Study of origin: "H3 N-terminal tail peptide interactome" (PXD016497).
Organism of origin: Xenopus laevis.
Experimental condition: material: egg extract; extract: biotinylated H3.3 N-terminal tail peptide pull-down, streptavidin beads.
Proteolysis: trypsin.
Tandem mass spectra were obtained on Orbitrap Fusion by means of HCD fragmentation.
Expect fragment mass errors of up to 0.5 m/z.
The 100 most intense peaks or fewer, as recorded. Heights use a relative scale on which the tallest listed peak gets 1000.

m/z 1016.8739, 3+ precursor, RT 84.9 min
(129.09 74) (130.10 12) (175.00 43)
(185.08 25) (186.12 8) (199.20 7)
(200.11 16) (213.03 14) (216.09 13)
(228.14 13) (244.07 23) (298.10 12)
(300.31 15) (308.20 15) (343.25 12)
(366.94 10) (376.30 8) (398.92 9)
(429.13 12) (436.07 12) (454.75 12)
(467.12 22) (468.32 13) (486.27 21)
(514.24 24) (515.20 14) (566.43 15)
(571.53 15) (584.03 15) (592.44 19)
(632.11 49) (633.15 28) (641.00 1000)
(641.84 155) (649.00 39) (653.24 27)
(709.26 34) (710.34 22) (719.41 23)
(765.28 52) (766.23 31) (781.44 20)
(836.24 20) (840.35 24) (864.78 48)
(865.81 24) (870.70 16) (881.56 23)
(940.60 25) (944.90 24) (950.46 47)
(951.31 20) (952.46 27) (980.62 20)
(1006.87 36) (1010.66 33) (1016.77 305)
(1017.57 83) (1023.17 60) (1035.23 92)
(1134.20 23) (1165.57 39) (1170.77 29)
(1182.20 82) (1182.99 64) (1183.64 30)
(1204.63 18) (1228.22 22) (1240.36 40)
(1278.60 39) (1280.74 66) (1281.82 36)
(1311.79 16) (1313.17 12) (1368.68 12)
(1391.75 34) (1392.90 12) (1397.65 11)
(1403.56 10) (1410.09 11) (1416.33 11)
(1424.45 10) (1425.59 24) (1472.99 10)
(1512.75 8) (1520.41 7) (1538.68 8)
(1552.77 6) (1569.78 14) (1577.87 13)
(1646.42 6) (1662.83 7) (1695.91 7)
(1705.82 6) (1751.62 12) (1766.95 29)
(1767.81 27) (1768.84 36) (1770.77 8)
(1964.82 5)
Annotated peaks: 641.00 is y11++, 1035.23 is y18++, 1182.20 is y21++, 1280.74 is y11, 765.28 is b8-NH3, 175.00 is y1, 1240.36 is y22++, 1165.57 is y10-H2O, 1768.84 is b17, 1281.82 is y11 isotope, 766.23 is b8-NH3 isotope, 1183.64 is y10, 514.24 is y4, 1425.59 is y26++, 1134.20 is y20++, 980.62 is b10
Likeliest peptide: AKPSSVDPVVPPIPMNDPPPGFRDILLR and an aluminium ion in place of three protons (+23.958 Da), position not fixed by the fragments (confidence 40%); else another sequence or form (confidence 60%)
Measured neutral mass: 3047.600 Da